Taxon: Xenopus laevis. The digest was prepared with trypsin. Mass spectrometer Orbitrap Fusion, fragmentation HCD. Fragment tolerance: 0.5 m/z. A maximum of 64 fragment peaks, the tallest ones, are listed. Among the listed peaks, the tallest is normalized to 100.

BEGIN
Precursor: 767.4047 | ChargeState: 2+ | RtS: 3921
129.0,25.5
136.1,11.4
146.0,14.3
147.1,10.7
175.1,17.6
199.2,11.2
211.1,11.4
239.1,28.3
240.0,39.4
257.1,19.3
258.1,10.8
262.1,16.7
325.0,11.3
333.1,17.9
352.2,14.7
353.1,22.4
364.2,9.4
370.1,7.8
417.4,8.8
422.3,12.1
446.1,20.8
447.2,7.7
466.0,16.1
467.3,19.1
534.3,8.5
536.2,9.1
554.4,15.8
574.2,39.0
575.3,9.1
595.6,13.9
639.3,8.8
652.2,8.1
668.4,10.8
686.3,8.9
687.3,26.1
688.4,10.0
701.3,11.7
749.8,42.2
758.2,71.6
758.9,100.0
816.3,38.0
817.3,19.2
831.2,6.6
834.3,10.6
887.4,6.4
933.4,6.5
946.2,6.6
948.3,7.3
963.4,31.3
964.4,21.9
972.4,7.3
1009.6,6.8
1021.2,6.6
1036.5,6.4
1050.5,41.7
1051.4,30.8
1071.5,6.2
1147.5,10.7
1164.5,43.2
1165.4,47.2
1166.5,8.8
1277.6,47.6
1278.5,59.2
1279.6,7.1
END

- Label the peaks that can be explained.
  175.1: y1 +R | 262.1: y2 +S | 333.1: y3 +A | 446.1: y4 +L | 574.2: y5 +Q | 687.3: y6 +L | 816.3: y7 +E | 963.4: y8 +F | 1050.5: y9 +S | 1164.5: y10 +N | 1277.6: y11 +L | 639.3: y11^2 | 257.1: b2 +QQ | 370.1: b3 +L | 1147.5: y10-NH3 | 239.1: b2-H2O | 240.0: b2-NH3 | 352.2: b3-H2O | 353.1: b3-NH3 | 466.0: b4-H2O | 701.3: b6-NH3 | 1071.5: b9-NH3 | 758.2: parent-H2O^2 | 447.2: y4 isotope | 575.3: y5 isotope | 688.4: y6 isotope | 817.3: y7 isotope | 964.4: y8 isotope | 1051.4: y9 isotope

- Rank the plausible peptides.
  1. QQLNSFELQLASR	almost certain